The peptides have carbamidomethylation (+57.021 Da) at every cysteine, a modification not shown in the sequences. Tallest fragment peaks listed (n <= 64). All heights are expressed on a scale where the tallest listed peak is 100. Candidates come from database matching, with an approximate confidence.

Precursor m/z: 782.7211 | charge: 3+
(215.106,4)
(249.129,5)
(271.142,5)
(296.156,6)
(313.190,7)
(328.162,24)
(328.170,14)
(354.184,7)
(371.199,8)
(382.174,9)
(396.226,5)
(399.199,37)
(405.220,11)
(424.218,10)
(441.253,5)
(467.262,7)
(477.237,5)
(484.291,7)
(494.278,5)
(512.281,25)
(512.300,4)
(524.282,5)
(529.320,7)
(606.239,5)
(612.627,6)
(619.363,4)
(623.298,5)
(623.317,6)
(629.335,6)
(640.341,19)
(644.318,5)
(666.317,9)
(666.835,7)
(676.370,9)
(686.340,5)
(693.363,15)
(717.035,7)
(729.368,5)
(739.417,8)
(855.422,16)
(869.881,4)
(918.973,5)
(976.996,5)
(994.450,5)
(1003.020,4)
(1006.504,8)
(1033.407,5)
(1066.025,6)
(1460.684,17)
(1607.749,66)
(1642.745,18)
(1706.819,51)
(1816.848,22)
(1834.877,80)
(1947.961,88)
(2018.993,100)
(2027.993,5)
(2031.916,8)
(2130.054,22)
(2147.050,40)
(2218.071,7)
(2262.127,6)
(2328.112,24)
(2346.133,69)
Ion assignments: 2018.99 (y18+), 1947.96 (y17+), 1834.88 (y16+), 1607.75 (y14+), 1706.82 (y15+), 2147.05 (y19+), 399.20 (b5+), 512.28 (b6+), 328.16 (b4+), 2130.05 (y19-NH3+), 1816.85 (y16-H2O+), 640.34 (b7+), 1460.68 (y13+), 382.17 (b5-NH3+), 666.32 (y12++), 676.37 (y6+), 739.42 (b8+), 1006.50 (y9+), 2218.07 (y20+), 623.32 (b7-NH3+), 271.14 (internal-AQA), 494.28 (b6-H2O+)
Plausible peptides:
#1 AGAQALQVFESHTGCLGPVEFK (very strong)
Elemental formula: C104H160N28O32S; Backbone bonds with an ion: 11 of 21; Observed mass: 2345.141 Da

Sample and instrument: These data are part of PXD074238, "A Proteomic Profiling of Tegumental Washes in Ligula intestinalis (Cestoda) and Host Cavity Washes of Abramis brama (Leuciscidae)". Recorded for this sample: extract: PBS wash with protease inhibitors. Digestion of the proteins employed trypsin. Instrument | timsTOF Pro.